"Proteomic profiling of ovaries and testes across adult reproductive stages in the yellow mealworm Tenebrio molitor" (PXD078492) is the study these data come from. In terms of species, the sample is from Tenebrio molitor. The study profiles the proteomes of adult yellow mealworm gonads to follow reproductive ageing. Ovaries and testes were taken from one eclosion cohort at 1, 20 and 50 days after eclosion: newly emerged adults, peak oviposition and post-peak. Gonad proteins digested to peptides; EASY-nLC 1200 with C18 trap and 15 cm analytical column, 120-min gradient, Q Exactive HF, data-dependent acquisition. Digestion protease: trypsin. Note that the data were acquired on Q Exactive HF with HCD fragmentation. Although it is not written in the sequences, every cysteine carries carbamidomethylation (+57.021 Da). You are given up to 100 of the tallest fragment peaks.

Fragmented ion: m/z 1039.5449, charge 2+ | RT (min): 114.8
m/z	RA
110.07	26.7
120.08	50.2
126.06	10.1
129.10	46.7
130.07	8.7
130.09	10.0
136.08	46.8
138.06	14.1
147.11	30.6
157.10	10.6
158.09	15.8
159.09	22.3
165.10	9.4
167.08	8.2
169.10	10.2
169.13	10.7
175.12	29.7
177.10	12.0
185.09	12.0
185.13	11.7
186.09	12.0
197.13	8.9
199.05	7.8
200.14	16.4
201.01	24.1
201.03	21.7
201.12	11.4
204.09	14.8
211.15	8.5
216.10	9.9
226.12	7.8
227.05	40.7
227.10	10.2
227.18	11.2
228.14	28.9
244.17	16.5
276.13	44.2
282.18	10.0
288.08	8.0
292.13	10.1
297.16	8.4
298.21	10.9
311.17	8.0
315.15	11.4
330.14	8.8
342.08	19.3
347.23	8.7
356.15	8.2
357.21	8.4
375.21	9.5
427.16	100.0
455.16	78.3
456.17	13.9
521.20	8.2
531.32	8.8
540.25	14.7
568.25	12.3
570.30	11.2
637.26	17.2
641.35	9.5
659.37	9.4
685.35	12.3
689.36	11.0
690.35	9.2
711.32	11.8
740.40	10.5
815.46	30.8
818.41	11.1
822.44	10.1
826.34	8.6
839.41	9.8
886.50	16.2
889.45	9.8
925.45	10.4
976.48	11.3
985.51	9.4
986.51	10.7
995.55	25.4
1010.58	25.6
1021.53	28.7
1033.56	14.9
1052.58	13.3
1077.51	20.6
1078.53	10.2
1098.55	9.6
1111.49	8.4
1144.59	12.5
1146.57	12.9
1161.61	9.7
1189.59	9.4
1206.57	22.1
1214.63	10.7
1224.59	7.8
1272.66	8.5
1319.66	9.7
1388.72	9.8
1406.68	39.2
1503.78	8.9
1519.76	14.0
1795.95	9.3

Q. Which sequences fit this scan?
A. FQVSLDVQQFAPEEITVK
Probability correct: 99%

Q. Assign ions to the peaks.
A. 120.08 [Imm-F], 129.10 [y1-H2O], 130.09 [y1-NH3], 147.11 [y1], 276.13 [b2], 347.23 [y3], 375.21 [b3], 690.35 [b6], 815.46 [y7], 886.50 [y8], 1033.56 [y9], 1144.59 [y10-NH3], 1161.61 [y10], 1272.66 [y11-NH3], 1388.72 [y12], 1503.78 [y13]

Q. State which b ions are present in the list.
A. b2, b3 and b6.

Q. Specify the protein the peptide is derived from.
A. Uncharacterized protein (GEV33_011118, A0A8J6HBD3), residues 76 to 93.

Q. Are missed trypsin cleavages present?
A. There are none.